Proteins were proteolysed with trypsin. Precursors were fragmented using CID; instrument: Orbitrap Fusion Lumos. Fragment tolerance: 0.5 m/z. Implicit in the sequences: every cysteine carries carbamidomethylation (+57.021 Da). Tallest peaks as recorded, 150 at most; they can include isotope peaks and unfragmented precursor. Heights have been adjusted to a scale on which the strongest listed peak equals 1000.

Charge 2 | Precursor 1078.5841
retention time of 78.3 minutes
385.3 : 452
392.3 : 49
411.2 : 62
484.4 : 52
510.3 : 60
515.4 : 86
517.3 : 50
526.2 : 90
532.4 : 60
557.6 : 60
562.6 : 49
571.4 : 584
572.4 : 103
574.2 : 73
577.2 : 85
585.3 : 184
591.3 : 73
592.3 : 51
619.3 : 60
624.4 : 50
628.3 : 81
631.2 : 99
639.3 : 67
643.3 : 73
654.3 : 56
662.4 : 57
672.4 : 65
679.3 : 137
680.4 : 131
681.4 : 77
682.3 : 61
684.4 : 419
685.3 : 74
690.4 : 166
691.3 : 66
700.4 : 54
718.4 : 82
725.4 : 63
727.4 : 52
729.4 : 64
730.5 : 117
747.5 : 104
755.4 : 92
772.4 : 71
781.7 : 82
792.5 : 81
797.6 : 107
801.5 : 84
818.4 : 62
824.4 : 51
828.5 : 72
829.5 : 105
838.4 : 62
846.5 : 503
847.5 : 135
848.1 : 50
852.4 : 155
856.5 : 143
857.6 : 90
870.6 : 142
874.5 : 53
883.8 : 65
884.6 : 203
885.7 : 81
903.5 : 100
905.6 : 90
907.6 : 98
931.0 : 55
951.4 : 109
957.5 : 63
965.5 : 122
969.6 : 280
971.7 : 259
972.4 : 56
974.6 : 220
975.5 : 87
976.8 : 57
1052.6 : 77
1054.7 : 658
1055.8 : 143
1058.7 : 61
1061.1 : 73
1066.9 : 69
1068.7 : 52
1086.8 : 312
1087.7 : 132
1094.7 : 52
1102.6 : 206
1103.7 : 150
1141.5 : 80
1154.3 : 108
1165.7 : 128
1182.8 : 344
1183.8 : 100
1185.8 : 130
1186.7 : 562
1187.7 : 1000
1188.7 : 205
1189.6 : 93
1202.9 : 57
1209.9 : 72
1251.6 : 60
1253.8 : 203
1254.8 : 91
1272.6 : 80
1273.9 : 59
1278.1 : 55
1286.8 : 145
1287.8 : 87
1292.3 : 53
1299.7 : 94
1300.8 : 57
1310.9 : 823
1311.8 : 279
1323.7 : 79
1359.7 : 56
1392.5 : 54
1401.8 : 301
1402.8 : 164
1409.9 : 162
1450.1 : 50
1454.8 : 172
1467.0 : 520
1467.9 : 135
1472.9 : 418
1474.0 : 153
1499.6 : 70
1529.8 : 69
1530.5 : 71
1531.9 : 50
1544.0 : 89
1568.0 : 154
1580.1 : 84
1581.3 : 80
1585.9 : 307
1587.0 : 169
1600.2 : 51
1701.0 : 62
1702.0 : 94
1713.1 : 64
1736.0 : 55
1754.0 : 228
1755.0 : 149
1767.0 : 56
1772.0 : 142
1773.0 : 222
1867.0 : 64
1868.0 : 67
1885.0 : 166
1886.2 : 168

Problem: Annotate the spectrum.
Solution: [(484.4, "y4"), (797.6, "y7"), (884.6, "y8"), (971.7, "y9"), (1086.8, "y10"), (1187.7, "y11"), (1286.8, "y12"), (1401.8, "y13"), (1472.9, "y14"), (1701.0, "y16"), (755.4, "b8"), (870.6, "b9"), (969.6, "b10"), (1272.6, "b13"), (1359.7, "b14"), (1885.0, "b19"), (1068.7, "y10-H2O"), (852.4, "b9-H2O"), (1052.6, "b11-H2O"), (1867.0, "b19-H2O"), (727.4, "a8"), (385.3, "y3 or b4"), (571.4, "y5 or b6"), (684.4, "b7 or y6"), (1454.8, "y14-H2O or b15-H2O"), (1585.9, "b16 or y15"), (1754.0, "y17-H2O or b18-H2O"), (1772.0, "y17 or b18"), (885.7, "y8 iso1"), (1087.7, "y10 iso1"), (1188.7, "y11 iso1"), (1287.8, "y12 iso1"), (1402.8, "y13 iso1"), (1474.0, "y14 iso1"), (1868.0, "b19-H2O iso1"), (1886.2, "b19 iso1")]

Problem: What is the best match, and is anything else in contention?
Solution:
  IGDVADLADVTDSSILSVIPR [probable, 90%]

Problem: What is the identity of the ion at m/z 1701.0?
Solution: The m/z 1701.0 peak is y16, meaning the last 16 residues (DLADVTDSSILSVIPR), charge 1+.

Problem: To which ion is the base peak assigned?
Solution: You are looking at y11 at m/z 1187.7, which corresponds to the last 11 residues (TDSSILSVIPR), charge 1+.

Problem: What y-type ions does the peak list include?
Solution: y4, y7, y8, y9, y10, y11, y12, y13, y14 and y16.

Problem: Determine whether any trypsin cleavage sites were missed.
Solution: There are none.